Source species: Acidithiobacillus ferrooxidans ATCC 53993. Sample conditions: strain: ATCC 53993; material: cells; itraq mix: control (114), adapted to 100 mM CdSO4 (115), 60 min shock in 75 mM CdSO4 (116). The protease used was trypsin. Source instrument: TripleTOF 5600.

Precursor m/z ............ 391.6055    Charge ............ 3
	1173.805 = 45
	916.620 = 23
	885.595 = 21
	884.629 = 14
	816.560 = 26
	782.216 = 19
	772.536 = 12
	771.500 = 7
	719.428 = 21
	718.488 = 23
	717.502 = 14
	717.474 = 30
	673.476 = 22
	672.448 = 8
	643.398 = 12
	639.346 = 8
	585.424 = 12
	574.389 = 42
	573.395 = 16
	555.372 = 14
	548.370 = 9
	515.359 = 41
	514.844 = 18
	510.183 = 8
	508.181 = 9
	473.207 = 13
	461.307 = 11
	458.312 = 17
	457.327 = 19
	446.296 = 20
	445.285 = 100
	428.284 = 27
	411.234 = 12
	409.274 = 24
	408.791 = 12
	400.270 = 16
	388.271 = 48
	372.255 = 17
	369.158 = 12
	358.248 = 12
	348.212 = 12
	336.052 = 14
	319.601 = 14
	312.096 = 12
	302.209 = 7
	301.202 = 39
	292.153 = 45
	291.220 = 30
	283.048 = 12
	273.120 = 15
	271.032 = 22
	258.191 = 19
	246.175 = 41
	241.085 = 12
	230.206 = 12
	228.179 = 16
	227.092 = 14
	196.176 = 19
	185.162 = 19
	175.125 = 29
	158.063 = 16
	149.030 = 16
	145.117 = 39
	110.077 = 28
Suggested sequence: (+144.10)-LVVK(+144.10)GPK(+144.10)
Reliability: high
PTMs: an iTRAQ 4-plex tag on the N-terminus, an iTRAQ 4-plex tag on K4 and an iTRAQ 4-plex tag on K7 | Formula: C47[13C]9H101N12[15N]3O11 | Precursor mass error: -6.1 ppm | Protein: Large ribosomal subunit protein uL6 (rplF, B5ELZ4) | Measured neutral mass: 1171.795 Da | Order not shown by the fragments: none
Assigned peaks: [(445.285, "y3"), (388.271, "y2"), (717.474, "y4"), (291.220, "y1"), (816.560, "y5"), (258.191, "b1"), (458.312, "y6++"), (400.270, "y5-NH3++")]